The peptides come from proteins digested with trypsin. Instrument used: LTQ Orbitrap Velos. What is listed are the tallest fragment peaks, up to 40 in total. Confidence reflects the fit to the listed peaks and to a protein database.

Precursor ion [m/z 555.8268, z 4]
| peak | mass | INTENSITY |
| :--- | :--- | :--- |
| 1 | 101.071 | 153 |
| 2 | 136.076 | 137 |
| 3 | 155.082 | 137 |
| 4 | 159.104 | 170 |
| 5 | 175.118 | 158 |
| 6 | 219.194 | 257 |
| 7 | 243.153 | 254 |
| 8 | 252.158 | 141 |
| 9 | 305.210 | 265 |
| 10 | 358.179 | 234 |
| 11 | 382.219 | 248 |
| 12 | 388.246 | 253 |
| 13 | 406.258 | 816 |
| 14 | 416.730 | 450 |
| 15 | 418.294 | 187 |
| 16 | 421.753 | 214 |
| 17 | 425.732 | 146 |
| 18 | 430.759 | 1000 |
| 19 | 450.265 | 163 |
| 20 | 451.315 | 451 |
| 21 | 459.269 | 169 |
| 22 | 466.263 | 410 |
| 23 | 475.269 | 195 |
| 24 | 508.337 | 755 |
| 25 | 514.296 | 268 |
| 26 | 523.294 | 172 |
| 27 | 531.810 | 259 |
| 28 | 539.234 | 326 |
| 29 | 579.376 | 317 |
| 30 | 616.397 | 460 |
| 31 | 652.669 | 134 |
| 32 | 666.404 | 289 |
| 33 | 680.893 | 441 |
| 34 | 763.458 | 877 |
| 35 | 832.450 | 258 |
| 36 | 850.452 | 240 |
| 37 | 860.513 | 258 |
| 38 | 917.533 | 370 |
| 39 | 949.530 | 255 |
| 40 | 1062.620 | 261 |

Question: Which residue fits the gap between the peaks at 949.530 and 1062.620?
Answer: The gap is 113.090, which matches leucine or isoleucine (L/I), residue mass 113.084.

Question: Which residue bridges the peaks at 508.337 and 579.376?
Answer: The spacing comes out at 71.039. That corresponds to alanine (A), residue mass 71.037.

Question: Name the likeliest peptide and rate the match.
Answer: (itraq8)-TPLM(ox)SVLLQGPPSAGK(itraq8)
Match confidence: secure

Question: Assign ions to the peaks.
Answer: 101.071 is immonium Q, 155.082 is internal GP, 305.210 is tag ion, 358.179 is internal PLM(ox), 406.258 is b1, 421.753 is y6-H2O(2+), 430.759 is y6(2+), 450.265 is y7-H2O(2+), 451.315 is y1, 459.269 is y7(2+), 508.337 is y2, 514.296 is y8-H2O(2+), 523.294 is y8(2+), 579.376 is y3, 616.397 is b3, 666.404 is y4, 763.458 is y5, 832.450 is b5-H2O, 850.452 is b5, 860.513 is y6, 917.533 is y7, 949.530 is b6, 1062.620 is b7

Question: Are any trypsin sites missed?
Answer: Missed sites: 0.